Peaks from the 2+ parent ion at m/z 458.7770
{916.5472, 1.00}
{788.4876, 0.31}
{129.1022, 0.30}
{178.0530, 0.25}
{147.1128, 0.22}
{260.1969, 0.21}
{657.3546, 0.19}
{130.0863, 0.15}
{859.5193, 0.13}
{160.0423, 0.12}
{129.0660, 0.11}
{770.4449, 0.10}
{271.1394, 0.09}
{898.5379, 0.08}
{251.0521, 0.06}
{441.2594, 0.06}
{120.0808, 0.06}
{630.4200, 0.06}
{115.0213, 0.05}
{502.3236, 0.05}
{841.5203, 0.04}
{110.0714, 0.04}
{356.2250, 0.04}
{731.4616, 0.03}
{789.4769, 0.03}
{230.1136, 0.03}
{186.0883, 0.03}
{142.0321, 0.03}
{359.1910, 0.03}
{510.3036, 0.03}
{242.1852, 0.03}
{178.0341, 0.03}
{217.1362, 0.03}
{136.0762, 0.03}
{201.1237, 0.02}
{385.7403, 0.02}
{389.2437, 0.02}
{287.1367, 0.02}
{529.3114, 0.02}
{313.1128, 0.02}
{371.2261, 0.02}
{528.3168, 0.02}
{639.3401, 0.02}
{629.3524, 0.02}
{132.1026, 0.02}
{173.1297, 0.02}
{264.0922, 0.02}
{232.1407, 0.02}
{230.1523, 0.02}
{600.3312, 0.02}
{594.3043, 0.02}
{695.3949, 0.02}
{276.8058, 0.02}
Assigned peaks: 147.1128 [y1 +K]; 389.2437 [y3 +IQ[+0.9840]]; 630.4200 [y5 +IK]; 731.4616 [y6 +T]; 788.4876 [y7 +G]; 186.0883 [b2 +QG]; 287.1367 [b3 +T]; 528.3168 [b5 +IK]; 770.4449 [b7 +IQ[+0.9840]]; 129.1022 [y1-H2O]; 130.0863 [y1-NH3]; 385.7403 [y7-H2O²⁺]; 510.3036 [b5-H2O]; 916.5472 [prec]
Rank 1: QGTIKIQ[+0.9840]K
Estimated probability: 0.75
Also possible: QGTIKQ[+0.9840]IK (confidence 0.20)

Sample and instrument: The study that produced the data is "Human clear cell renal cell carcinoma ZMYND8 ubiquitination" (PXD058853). Species sampled: Homo sapiens. The study asks how the ubiquitin ligase adaptor SPOP modifies ZMYND8 in clear cell renal cell carcinoma and drives mTOR inhibitor resistance. For this dataset, tagged ZMYND8 was co-expressed with ubiquitin and SPOP in 293T cells and immunopurified (anti-HA or anti-Flag) to map ubiquitination sites. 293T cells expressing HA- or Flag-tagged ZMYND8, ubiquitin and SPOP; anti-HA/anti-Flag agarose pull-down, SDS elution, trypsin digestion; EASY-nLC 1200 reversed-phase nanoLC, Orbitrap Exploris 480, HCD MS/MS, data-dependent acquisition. Recorded for this sample: strain: HEK293T; material: cell lysate immunoprecipitate; genotype: overexpression of tagged ZMYND8, ubiquitin and SPOP. The peptides come from proteins digested with trypsin. Where isotope peaks gave a fragment's charge, it was converted to its singly charged m/z.